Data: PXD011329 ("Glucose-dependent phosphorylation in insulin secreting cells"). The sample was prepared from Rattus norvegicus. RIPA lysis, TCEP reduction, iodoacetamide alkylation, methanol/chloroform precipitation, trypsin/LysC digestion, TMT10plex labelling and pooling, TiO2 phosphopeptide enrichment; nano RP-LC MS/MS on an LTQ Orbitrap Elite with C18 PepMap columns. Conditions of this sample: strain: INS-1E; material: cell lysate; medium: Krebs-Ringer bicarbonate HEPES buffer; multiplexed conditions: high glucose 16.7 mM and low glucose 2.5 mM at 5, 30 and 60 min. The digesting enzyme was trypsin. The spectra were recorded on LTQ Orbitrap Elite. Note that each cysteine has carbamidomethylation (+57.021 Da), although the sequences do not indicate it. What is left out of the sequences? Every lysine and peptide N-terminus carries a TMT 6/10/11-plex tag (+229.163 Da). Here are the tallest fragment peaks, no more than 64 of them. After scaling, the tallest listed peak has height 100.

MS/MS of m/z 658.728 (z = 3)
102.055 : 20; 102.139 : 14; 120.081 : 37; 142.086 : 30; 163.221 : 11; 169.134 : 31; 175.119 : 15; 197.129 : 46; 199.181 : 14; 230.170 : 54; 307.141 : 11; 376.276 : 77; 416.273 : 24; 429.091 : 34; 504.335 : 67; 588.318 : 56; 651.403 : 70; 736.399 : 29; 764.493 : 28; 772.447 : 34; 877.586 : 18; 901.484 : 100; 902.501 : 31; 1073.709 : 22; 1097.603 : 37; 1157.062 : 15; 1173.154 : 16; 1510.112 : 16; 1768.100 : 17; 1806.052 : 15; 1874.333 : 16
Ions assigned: y1 = 376.28, y2 = 504.34, y3 = 651.40, y4 = 764.49, y5 = 877.59, y7 = 1073.71, b2 = 416.27, b4 = 588.32, b6 = 772.45, b7 = 901.48, b9 = 1097.60, int(PV-CO) = 169.13, int(PV) = 197.13, imm. E = 102.06, imm. F = 120.08, cleaved tag = 230.17
Peptide matches:
* SVGN(deam)AIEPVILFQK, 98%
Chemical formula: C86[13C]8H154N18[15N]2O25
Explained intensity: 72%
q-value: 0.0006
Neutral mass: 1973.162 Da
Residues the ladder does not order: S1-V2, G3-N4, A5-I6, P8-V9